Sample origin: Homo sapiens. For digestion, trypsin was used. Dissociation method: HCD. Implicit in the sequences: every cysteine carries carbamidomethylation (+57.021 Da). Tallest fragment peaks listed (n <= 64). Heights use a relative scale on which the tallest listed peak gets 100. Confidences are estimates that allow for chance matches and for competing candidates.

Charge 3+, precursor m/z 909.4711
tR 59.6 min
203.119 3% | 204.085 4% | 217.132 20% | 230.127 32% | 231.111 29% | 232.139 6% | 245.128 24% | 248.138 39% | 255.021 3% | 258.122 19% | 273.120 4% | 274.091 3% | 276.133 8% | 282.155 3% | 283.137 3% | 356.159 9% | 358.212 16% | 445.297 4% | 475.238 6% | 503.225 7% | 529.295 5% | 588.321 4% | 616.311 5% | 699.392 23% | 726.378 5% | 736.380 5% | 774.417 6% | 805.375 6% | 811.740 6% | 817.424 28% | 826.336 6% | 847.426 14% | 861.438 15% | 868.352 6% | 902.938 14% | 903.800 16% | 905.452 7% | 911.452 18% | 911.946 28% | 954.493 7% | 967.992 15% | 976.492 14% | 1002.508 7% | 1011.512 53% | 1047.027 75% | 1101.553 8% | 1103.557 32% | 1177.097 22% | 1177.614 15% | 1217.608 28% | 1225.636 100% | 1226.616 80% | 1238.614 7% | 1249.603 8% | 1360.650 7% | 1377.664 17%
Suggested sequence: QFPFLASIQNQGRHFCGGALIHAR isolated at M+1 (prob. 0.90)
Modified residues: only the fixed ones; Chemical formula: C122H185N39O31S; Matched intensity: 61%; Protein's organism: Homo sapiens
Interpreted peaks: 217.132: int. FP-CO, 245.128: int. FP, 248.138: a2, 258.122: b2-H2O, 276.133: b2, 356.159: b3-NH3, 358.212: int. PFL, 503.225: b4-NH3, 616.311: b5-NH3, 726.378: y13 2+, 817.424: y22 3+, 847.426: y15 2+, 902.938: y16-NH3 2+, 911.452: y16 2+, 911.946: y16 2+ iso1, 954.493: y9, 967.992: y17 2+, 1002.508: y18-H2O 2+, 1011.512: y18 2+, 1047.027: y19 2+, 1101.553: y10, 1103.557: y20 2+, 1177.097: y21 2+, 1225.636: y22 2+, 1238.614: y11